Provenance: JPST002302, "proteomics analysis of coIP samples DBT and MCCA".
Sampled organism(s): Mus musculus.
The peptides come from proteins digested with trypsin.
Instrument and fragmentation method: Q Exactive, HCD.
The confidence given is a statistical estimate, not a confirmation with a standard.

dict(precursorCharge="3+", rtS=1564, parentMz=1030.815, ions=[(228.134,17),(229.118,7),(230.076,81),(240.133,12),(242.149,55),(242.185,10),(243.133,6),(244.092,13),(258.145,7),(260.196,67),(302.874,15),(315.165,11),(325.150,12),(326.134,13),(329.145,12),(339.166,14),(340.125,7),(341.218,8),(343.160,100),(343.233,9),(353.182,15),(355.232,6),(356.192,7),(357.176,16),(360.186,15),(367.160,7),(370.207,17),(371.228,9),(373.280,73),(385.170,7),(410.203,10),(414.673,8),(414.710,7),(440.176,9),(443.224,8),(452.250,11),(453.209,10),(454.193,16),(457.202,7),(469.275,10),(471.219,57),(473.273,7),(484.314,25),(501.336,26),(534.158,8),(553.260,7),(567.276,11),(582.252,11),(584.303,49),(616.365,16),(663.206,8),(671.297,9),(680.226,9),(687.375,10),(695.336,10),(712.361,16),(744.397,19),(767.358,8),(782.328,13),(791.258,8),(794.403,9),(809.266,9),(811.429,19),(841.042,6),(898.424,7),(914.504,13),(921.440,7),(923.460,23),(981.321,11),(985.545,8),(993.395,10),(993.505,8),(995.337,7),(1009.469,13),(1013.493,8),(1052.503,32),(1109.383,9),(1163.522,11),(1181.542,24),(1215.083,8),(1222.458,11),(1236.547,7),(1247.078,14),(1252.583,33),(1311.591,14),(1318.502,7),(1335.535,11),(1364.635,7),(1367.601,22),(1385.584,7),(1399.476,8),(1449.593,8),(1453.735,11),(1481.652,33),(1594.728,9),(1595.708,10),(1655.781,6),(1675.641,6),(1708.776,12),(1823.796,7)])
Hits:
  NDLQLQVQAEQDNLNDAEERC[Trioxidation]DQLIK: 0.90
Formula: C124H204N38O52S
Theoretical neutral mass: 3089.4208 Da
Explained intensity: 66%
Bonds covered: 20 of 25
Protein match: Myosin-6 (Myh6, Q02566)
Stretches of unproven order: N1-D2, Q8-Q11, I25-K26
Marked peaks: 343.160 -> b3 | 230.076 -> b2 | 373.280 -> y3 | 260.196 -> y2 | 471.219 -> b4 | 242.149 -> LQ internal | 584.303 -> b5 | 1481.652 -> y12 | 1252.583 -> y10 | 1052.503 -> y8 | 501.336 -> y4 | 484.314 -> y4-NH3 | 1181.542 -> y9 | 923.460 -> y7 | 1367.601 -> y11 | 811.429 -> b7 | 370.207 -> QLQ internal | 228.134 -> QV internal | 357.176 -> DLQ internal | 616.365 -> y5 | 454.193 -> b4-NH3 | 712.361 -> b6 | 244.092 -> QD internal | 326.134 -> b3-NH3 | 1708.776 -> y14 | 329.145 -> QAE internal | 325.150 -> b3-H2O | 315.165 -> a3 | 567.276 -> b5-NH3 | 695.336 -> b6-NH3 | 453.209 -> b4-H2O | 242.185 -> y2-H2O | 469.275 -> QLQV internal | 794.403 -> b7-NH3 | 1594.728 -> y13 | 341.218 -> LQV internal | 993.505 -> b9-NH3 | 767.358 -> y6 | 443.224 -> a4 | 229.118 -> DL internal | 457.202 -> QAEQ internal | 356.192 -> QVQ internal | 1823.796 -> y15 | 1364.635 -> b12-H2O | 355.232 -> LQL internal